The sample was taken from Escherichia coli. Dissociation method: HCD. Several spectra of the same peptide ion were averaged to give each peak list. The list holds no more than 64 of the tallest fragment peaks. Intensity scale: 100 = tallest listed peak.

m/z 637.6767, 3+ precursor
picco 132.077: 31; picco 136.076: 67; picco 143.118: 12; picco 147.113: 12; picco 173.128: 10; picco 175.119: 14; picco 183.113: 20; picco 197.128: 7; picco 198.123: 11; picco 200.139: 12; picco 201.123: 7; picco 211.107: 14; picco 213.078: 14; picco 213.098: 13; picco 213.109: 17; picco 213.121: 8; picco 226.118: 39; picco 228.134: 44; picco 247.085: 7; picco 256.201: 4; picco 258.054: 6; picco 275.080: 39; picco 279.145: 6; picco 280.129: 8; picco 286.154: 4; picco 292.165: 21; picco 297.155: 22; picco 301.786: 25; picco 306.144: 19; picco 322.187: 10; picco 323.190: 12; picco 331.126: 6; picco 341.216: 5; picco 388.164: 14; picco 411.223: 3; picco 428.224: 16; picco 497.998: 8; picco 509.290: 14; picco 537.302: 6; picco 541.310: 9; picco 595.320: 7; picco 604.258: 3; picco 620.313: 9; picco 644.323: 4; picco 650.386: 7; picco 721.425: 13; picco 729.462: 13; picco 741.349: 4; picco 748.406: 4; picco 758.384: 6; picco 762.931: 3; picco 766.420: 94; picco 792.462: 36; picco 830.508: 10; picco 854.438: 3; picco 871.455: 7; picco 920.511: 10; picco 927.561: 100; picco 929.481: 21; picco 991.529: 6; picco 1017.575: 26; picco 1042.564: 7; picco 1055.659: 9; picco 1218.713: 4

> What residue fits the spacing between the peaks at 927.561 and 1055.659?
A residue mass of 128.095, that of lysine (K), matches the observed gap of 128.098.

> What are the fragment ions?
{"imm(Y)": 136.076, "y(1)": 175.119, "a(2)": 247.085, "b(2)-NH3": 258.054, "b(2)": 275.080, "int(TGF)": 306.144, "b(3)": 388.164, "y(7)": 729.462, "y(8)": 830.508, "y(9)": 927.561, "y(10)": 1055.659, "y(11)": 1218.713}

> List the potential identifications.
NC(cam)LTGFYKPTGGTILLR, 99%